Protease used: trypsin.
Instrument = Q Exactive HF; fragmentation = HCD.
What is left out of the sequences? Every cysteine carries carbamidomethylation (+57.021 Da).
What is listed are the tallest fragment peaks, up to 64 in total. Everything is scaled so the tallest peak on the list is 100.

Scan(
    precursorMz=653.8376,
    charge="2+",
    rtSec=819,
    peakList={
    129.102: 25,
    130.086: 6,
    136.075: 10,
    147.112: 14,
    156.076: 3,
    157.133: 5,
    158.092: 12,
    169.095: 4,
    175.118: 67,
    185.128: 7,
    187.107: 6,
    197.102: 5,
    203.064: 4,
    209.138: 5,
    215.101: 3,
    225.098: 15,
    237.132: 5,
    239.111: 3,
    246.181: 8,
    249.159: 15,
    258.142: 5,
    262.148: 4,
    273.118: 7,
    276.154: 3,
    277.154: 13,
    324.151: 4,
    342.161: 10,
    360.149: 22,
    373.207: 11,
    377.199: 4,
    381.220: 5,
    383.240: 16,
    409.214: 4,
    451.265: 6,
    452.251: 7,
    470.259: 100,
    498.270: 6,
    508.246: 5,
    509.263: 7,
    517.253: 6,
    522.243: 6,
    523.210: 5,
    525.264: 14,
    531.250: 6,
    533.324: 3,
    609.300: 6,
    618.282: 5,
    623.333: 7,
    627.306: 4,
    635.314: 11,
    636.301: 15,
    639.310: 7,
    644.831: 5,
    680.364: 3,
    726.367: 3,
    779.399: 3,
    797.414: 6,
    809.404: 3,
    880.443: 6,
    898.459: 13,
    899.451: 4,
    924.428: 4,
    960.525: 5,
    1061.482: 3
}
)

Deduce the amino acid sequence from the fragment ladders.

The 2+ precursor ion, m/z 653.8376, has neutral mass 1305.661 Da.

y ions read from the C-terminal end; the starting point is water plus a proton (19.018):
y1 147.112: +128.094 = K
y2 246.181: +99.069 = V
y3 383.240: +137.059 = H
y4 498.270: +115.030 = a mass that would fit D
y5 627.306: +129.036 = E
y6 726.367: +99.061 = V
y7 797.414: +71.047 = A
y8 898.459: +101.045 = T
From the end of the y ladder to the whole peptide (MH+): 408.21 = a gap (residues unknown)

Beginning at a proton (1.007), read the b ions from the N-terminus:
b2 185.128: +184.121 = tentatively A + L/I, order unknown
b4 409.214: +224.086 = tentatively H + S, order unknown
b? 680.364: +271.150 = a gap (residues unknown)
b? 809.404: +129.040 = E
b? 924.428: +115.024 = a mass that would fit D
b? 1061.482: +137.054 = H
Interval from the last b ion to the full peptide (MH+ less H2O): 227.18 = tentatively K + V, order unknown

These singly charged ions give only part of the sequence: [184.121][224.086]TAVE[115.024]HVK.

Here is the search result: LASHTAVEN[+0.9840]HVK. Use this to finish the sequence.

184.121: LA, 184.121 by calculation
224.086: SH, 224.091 by calculation
115.024: N[+0.9840], 115.027 by calculation
Peptide mass: 1305.668 Da (calculated).

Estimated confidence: secure
Labelled peaks: 129.102 = y1-H2O+ | 130.086 = y1-NH3+ | 147.112 = y1+ | 157.133 = a2+ | 185.128 = b2+ | 246.181 = y2+ | 381.220 = a4+ | 383.240 = y3+ | 409.214 = b4+ | 498.270 = y4+ | 509.263 = y9-H2O++ | 522.243 = b10-H2O++ | 531.250 = b10++ | 609.300 = y5-H2O+ | 627.306 = y5+ | 644.831 = parent-H2O++ | 680.364 = b7+ | 726.367 = y6+ | 779.399 = y7-H2O+ | 797.414 = y7+ | 809.404 = b8+ | 880.443 = y8-H2O+ | 898.459 = y8+ | 924.428 = b9+ | 1061.482 = b10+